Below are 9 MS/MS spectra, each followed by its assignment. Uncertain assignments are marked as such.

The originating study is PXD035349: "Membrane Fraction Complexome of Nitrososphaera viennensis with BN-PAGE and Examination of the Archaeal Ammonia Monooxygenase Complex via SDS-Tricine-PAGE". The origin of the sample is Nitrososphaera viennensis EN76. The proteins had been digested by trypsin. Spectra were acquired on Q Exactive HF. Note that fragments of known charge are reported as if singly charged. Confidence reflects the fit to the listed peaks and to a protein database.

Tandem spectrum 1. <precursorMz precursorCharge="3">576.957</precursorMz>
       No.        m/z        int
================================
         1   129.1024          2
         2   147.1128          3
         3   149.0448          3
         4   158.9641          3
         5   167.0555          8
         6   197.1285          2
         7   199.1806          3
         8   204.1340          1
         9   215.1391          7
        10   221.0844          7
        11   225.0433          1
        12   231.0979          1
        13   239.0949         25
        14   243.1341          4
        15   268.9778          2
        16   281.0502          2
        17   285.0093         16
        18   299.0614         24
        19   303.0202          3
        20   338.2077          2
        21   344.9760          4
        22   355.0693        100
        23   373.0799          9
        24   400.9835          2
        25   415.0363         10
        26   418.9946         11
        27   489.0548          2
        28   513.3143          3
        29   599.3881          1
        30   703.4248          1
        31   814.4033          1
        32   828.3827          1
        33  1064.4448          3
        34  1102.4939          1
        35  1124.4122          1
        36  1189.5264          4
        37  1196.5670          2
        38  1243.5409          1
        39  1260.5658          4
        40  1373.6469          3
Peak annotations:
y1-18 129.10
y1 147.11
a2 215.14
b2 243.13
b3-18 338.21
y10 1102.49
y11 1189.53
y12-64 1196.57
y12-17 1243.54
y12 1260.57
y13 1373.65
Best candidate: EIILASNNDM(+15.99)ASHAVK
Reliability: probable
Other contenders: -
Modified residues: oxidation on M10
Formula: C72H121N21O26S
Bonds covered: 6 of 15
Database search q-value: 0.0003
Measured neutral mass: 1727.849 Da

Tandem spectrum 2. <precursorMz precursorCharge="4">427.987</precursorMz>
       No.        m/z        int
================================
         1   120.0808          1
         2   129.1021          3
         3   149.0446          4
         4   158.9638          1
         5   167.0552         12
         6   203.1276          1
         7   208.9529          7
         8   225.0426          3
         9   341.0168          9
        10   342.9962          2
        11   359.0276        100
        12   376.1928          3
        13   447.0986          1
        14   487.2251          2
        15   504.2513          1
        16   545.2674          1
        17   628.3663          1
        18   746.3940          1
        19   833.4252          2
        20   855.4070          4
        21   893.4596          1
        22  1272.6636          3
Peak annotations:
imm. F 120.08
y4 376.19
y5-17 487.23
y5 504.25
Best candidate: IKPQGVHLNFAQGGSR
Reliability: possible
Other contenders: -
Measured neutral mass: 1707.919 Da

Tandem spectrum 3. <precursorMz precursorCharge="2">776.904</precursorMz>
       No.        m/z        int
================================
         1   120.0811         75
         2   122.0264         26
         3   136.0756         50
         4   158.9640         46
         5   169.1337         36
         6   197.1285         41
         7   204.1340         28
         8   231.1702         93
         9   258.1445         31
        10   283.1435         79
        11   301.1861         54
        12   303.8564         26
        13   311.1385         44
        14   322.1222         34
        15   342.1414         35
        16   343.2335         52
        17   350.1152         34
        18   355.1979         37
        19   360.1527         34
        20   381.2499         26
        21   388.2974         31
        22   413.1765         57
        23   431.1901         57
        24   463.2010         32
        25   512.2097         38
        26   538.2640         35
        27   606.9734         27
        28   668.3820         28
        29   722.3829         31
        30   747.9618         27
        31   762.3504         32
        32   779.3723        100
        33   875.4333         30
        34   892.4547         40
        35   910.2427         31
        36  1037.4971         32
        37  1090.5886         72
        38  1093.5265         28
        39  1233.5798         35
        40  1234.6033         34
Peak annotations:
a3 322.12
b3 350.12
b4 463.20
y9 1090.59
Best candidate: MMSIVC(+57.02)STINRLK
Reliability: possible
Other contenders: -
Measured neutral mass: 1551.793 Da

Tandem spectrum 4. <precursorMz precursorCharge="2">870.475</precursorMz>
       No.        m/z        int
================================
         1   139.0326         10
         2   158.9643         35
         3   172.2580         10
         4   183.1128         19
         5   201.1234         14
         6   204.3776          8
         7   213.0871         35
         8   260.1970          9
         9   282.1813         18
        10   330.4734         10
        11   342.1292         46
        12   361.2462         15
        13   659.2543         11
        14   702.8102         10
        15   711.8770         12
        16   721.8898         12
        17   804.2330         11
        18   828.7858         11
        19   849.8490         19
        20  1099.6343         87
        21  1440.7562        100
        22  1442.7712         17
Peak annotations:
b2-18 183.11
b2 201.12
internal PD 213.09
y2 260.20
b3-18 282.18
internal PDE 342.13
y3 361.25
y13-18^2+ 711.88
y10 1099.63
y13 1440.76
Best candidate: VTVPDEPDAQTLLTLK
Reliability: probable
Other contenders: -
Modified residues: none
Formula: C77H130N18O27
Bonds covered: 5 of 15
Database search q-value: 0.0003
Measured neutral mass: 1738.935 Da

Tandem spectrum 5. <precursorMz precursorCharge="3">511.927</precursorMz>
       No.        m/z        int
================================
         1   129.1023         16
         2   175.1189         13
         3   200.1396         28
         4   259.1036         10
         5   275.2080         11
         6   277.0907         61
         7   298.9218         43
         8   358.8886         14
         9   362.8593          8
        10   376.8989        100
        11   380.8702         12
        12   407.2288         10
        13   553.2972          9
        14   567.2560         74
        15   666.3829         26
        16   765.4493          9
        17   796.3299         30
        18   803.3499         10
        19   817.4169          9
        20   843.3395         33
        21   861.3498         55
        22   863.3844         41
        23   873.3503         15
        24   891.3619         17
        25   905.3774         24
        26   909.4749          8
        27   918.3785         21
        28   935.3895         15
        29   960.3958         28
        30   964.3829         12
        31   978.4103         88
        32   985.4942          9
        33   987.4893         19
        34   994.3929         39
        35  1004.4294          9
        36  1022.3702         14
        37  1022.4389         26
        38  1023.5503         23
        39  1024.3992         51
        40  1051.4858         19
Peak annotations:
y1 175.12
b5-17 553.30
y7 817.42
y9-64 987.49
y9 1051.49
Best candidate: QQIISM(+15.99)ANEEAKR
Reliability: probable
Other contenders: -
Modified residues: oxidation on M6
Formula: C62H108N20O23S
Bonds covered: 3 of 12
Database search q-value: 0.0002
Measured neutral mass: 1532.759 Da

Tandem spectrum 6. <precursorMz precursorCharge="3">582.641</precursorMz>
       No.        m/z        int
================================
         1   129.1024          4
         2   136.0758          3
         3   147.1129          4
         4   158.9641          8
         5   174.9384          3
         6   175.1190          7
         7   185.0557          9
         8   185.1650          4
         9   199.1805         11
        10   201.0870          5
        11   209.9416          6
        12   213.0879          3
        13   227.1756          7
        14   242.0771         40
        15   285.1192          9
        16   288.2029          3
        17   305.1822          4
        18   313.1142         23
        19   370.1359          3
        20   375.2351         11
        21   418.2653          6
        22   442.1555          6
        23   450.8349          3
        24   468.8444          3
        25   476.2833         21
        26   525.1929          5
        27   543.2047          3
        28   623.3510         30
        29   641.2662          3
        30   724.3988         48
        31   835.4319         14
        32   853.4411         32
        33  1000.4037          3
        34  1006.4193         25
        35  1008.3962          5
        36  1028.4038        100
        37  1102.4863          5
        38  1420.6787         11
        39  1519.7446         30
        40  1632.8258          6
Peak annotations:
y1-18 129.10
y1 147.11
a2 199.18
b2 227.18
y3 305.18
y4 418.27
y12 1420.68
y13 1519.74
y14 1632.83
Best candidate: LLVLC(+57.02)IDRDDDIGTK
Reliability: probable
Other contenders: -
Modified residues: carbamidomethylation on C5
Formula: C74H128N20O26S
Bonds covered: 6 of 14
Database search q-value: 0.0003
Measured neutral mass: 1744.901 Da

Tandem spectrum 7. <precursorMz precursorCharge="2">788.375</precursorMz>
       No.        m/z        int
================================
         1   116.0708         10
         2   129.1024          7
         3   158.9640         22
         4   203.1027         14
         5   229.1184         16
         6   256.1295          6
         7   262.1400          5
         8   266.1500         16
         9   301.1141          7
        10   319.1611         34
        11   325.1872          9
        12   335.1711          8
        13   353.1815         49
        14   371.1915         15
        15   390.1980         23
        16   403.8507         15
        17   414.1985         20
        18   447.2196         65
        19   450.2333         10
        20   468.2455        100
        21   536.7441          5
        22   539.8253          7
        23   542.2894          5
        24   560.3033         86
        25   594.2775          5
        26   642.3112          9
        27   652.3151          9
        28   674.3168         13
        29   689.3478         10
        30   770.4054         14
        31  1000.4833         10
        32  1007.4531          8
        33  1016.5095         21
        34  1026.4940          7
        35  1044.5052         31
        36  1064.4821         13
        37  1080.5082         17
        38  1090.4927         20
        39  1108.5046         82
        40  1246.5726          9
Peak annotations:
y1 116.07
y2 203.10
y3-18 256.13
internal PPA 266.15
y4-18 353.18
y4 371.19
y5-18 450.23
y5 468.25
b11-18^2+ 594.28
b9 1007.45
b10-64 1044.51
a10 1080.51
b10-18 1090.49
b10 1108.50
Best candidate: RM(+15.99)QQASSTTTPPASP
Reliability: probable
Other contenders: -
Modified residues: oxidation on M2
Formula: C63H106N20O25S
Bonds covered: 5 of 14
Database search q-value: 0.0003
Measured neutral mass: 1574.735 Da

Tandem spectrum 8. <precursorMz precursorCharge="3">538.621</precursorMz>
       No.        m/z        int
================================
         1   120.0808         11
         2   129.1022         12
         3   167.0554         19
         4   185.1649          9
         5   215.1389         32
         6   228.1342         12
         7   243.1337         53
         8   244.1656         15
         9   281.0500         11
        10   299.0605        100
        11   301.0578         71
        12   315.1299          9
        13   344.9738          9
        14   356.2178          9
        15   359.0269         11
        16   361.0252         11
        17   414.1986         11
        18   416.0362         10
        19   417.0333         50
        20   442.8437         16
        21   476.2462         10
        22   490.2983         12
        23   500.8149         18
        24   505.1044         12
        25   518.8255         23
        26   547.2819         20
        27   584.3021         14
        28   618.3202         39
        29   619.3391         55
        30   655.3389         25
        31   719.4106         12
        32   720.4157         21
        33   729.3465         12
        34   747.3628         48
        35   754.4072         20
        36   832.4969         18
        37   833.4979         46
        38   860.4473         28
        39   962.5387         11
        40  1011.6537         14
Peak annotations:
y1-18 129.10
b2 228.13
internal NEA 315.13
internal NEAV 414.20
y4 476.25
y5 547.28
b5 584.30
y6 618.32
b6 655.34
y7-18 729.35
y7 747.36
b7 754.41
y8 860.45
Best candidate: VQINEAVLEAANSQK
Reliability: confident
Other contenders: -
Modified residues: none
Formula: C68H116N20O25
Bonds covered: 8 of 14
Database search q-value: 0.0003
Measured neutral mass: 1612.841 Da

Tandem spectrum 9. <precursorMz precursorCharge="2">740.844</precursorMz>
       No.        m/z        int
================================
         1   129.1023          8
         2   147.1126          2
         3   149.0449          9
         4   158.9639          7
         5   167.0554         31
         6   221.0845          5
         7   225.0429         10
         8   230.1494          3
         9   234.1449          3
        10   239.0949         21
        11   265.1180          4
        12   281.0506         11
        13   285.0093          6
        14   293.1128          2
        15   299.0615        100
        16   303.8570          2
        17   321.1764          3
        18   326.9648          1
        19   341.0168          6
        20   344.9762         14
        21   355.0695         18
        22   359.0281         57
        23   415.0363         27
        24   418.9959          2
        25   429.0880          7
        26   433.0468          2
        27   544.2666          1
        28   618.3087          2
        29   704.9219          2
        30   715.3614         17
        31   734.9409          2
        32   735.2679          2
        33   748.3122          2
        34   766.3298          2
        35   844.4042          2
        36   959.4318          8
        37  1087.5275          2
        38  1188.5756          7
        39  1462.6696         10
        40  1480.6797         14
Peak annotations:
y1-18 129.10
y1 147.11
y2 234.14
a2 265.12
b2 293.11
y3 321.18
y10^2+ 544.27
y6 618.31
y7 715.36
b6-18 748.31
b6 766.33
y8 844.40
y9 959.43
y10 1087.53
y11 1188.58
parent 1480.68
Best candidate: EYTKDEPPAESSK
Reliability: probable
Other contenders: -
Modified residues: none
Formula: C63H97N15O26
Bonds covered: 9 of 12
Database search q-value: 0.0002
Measured neutral mass: 1479.673 Da